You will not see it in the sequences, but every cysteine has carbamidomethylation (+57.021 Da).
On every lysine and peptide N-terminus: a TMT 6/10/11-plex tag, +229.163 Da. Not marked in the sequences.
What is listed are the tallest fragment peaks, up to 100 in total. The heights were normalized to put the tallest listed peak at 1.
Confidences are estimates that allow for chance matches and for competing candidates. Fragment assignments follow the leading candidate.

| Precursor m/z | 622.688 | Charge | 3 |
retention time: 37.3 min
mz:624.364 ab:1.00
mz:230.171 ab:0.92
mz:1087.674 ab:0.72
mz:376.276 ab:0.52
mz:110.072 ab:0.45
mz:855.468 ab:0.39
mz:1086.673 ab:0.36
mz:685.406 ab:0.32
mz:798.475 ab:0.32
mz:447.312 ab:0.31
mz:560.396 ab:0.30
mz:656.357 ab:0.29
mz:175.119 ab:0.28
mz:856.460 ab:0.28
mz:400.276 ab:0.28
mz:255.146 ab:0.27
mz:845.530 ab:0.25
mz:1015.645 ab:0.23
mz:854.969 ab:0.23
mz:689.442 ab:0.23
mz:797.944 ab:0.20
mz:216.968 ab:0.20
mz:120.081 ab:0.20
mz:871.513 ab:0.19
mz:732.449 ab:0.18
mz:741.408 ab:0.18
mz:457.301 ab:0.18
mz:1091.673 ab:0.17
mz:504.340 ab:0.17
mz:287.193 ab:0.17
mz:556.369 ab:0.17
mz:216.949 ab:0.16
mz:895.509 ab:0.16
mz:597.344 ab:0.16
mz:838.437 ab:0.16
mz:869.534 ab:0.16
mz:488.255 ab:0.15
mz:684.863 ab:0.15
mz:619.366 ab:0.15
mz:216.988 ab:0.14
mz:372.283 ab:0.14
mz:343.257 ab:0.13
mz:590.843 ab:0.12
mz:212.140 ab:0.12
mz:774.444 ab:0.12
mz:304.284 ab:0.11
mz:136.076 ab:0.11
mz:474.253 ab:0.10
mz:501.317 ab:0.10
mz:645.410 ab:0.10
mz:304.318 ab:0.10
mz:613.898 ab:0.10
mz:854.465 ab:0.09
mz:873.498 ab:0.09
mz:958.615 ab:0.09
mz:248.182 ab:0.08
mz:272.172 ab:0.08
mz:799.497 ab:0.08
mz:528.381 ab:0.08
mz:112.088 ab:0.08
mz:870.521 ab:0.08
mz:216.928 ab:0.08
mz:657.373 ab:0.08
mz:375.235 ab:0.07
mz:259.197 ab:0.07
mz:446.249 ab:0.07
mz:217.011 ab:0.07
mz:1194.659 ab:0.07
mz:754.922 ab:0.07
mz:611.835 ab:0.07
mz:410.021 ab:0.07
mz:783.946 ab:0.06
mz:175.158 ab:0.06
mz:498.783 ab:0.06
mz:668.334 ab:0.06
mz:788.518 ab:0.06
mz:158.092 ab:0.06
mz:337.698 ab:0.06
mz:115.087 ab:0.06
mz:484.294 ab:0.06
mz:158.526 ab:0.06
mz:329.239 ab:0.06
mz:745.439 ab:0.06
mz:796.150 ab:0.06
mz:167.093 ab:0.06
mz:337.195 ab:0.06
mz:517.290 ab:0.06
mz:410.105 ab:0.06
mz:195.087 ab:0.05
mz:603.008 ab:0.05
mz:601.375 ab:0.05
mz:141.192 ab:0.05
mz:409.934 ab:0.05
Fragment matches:
mz,ion
112.088,imm. R-NH3
120.081,imm. F
158.092,y1-NH3
175.119,y1
230.171,tag ion
255.146,y2-NH3
272.172,y2
337.195,b4²⁺
446.249,b2
517.290,b3
597.344,y10²⁺
645.410,y5
656.357,b4-NH3
684.863,b10²⁺
741.408,b11²⁺
774.444,y6
797.944,b12²⁺
854.465,y7-NH3
871.513,y7
Best candidate: ESARPPQPEFLLPR
Probability correct: 0.99
Calculated monoisotopic mass: 1865.0362 Da | Bonds covered: 10 of 13 | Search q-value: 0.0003 | From protein: Caytaxin (Atcay, Q1M168) | Position in protein: 333-346 | Organism: Rattus norvegicus | Precursor neutral mass: 1865.042 Da | Residues whose order the peaks leave open: E1-S2, P5-Q7

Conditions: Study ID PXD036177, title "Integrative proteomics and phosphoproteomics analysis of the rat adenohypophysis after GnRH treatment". Organism: Rattus norvegicus. The sample: material: adenohypophysis; multiplexed conditions: negative control and GnRH (gonadorelin) treated. The digesting enzyme was trypsin. Instrument: Q Exactive HF (fragmentation by HCD).